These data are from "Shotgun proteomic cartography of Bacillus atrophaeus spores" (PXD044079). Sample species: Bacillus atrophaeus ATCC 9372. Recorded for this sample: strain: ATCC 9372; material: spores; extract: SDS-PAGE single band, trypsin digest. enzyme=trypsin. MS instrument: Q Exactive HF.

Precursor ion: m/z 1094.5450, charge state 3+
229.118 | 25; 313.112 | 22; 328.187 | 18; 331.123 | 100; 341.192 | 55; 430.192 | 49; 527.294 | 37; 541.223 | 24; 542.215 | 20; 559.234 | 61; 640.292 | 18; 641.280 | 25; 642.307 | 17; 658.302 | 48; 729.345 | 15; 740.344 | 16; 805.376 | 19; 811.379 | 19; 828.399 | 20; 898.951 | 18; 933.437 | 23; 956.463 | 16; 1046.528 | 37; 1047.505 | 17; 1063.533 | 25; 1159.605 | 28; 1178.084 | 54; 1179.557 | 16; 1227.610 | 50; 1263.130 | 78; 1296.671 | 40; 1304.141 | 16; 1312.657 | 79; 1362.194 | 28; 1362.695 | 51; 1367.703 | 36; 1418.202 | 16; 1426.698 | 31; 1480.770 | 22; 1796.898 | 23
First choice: NSEVEVVAVNDLTDANMLAHLLQYDSVHGK
Match confidence: 99%
Mods: none
Chemical formula: C141H225N39O49S
Theoretical neutral mass: 3280.6034 Da
Precursor mass error: +3.0 ppm
Species: Bacillus atrophaeus
Precursor neutral mass: 3280.613 Da
Order not fixed by the main ion series: N1-E3, N10-D11, L12-T13, A15-M17, Y24-D25, S26-V27, H28-K30
Labelled peaks:
internal EV 229.118
b3-H2O 313.112
internal VEV 328.187
b3 331.123
y3 341.192
b4 430.192
y5 527.294
b5-H2O 541.223
b5-NH3 542.215
b5 559.234
b6-H2O 640.292
b6-NH3 641.280
b6 658.302
b7-NH3 740.344
y7 805.376
b8-NH3 811.379
b8 828.399
y16 2+ 898.951
y8 933.437
y17 2+ 956.463
y9 1046.528
y19 2+ 1063.533
y10 1159.605
y21 2+ 1178.084
y22 2+ 1227.610
y23 2+ 1263.130
y11 1296.671
y24-NH3 2+ 1304.141
y24 2+ 1312.657
y25 2+ 1362.194
y25 2+ iso1 1362.695
y12 1367.703
y26-NH3 2+ 1418.202
y26 2+ 1426.698
y13 1480.770
y16 1796.898